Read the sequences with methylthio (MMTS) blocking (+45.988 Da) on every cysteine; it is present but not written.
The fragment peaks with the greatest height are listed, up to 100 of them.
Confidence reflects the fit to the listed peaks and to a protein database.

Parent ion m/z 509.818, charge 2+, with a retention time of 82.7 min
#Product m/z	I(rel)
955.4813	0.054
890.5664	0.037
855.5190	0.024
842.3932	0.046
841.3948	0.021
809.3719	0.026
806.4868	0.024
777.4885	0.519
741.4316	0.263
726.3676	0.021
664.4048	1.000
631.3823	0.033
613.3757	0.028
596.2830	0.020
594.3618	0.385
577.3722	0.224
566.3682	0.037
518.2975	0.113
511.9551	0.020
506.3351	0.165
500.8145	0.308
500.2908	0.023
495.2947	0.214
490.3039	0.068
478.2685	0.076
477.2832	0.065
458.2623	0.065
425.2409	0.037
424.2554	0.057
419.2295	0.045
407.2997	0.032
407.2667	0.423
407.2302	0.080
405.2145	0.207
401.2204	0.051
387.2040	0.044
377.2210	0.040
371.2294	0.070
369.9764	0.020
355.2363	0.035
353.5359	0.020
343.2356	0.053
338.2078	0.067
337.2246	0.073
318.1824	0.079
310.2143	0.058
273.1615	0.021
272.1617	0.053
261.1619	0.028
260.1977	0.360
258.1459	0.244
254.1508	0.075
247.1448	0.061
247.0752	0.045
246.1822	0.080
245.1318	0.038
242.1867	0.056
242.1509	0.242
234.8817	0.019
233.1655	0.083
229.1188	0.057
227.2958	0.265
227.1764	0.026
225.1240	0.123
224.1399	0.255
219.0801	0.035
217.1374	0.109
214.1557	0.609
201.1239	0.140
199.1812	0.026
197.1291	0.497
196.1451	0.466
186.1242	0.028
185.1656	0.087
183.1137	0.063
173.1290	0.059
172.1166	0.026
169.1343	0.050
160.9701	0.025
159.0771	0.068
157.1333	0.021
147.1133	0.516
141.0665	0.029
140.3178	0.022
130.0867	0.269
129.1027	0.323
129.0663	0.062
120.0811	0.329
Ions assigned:
147.1133 y1
260.1977 y2
407.2667 y3
506.3351 y4
577.3722 y5
664.4048 y6
777.4885 y7
890.5664 y8
242.1509 b2
355.2363 b3
129.1027 y1-H2O
130.0867 y1-NH3
242.1867 y2-H2O
224.1399 b2-H2O
225.1240 b2-NH3
337.2246 b3-H2O
338.2078 b3-NH3
424.2554 b4-H2O
425.2409 b4-NH3
495.2947 b5-H2O
594.3618 b6-H2O
741.4316 b7-H2O
214.1557 a2
500.8145 precursor-H2O^2+
141.0665 SA-H2O internal
159.0771 SA internal
173.1290 IS-CO internal
183.1137 IS-H2O internal
199.1812 LI-CO internal
201.1239 IS internal
227.1764 LI internal
233.1655 FL-CO internal
247.1448 VF internal
254.1508 ISA-H2O internal
258.1459 SAV internal
261.1619 FL internal
272.1617 ISA internal
318.1824 AVF internal
371.2294 ISAV internal
405.2145 SAVF internal
120.0811 immonium F
ID: QLISAVFLK
Est. probability: 99%
Modified residues: none
Formula: C49H83N11O12
Monoisotopic mass: 1017.6223 Da
Intensity explained: 72%
Cleavages seen: 8 of 8
Stretches of unproven order: none

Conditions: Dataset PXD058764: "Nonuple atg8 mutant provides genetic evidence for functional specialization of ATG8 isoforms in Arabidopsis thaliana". Source organism: Arabidopsis thaliana. Recorded for this sample: strain: Col-0; material: seedlings, 7-day-old; extract: streptavidin pull-down of biotinylated proteins, on-bead trypsin digest. Digestion enzyme: trypsin. Acquisition details: instrument Orbitrap Exploris 480, fragmentation HCD.